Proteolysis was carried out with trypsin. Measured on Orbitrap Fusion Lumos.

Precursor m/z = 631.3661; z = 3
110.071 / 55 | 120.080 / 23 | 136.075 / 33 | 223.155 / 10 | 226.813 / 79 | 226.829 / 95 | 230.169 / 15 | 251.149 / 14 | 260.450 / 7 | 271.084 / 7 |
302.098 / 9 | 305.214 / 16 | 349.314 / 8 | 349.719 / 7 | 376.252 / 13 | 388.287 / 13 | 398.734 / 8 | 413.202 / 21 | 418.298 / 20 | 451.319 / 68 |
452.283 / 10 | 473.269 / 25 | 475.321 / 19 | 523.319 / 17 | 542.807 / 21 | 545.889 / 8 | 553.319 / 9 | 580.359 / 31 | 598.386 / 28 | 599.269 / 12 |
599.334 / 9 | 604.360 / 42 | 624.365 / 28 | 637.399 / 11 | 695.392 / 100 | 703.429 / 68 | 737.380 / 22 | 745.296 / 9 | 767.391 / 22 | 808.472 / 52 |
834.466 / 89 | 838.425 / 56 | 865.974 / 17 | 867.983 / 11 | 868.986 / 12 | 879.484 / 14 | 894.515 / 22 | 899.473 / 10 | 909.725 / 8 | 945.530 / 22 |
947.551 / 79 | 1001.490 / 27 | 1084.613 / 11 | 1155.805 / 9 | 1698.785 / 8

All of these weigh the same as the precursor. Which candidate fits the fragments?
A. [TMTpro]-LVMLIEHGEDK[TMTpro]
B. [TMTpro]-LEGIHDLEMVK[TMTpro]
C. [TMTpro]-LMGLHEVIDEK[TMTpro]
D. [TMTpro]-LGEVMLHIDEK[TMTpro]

D fits best.

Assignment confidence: almost certain
Fragment matches:
y(1) 451.319
y(2) 580.359
y(3) 695.392
y(4) 808.472
y(5) 945.530
y(5)++ 473.269
b(1) 418.298
b(2) 475.321
b(3) 604.360
b(4) 703.429
b(5) 834.466
b(6) 947.551
b(7) 1084.613
b(7)++ 542.807
internal-LH-CO 223.155
internal-LH 251.149
imm H 110.071
tag ion 305.214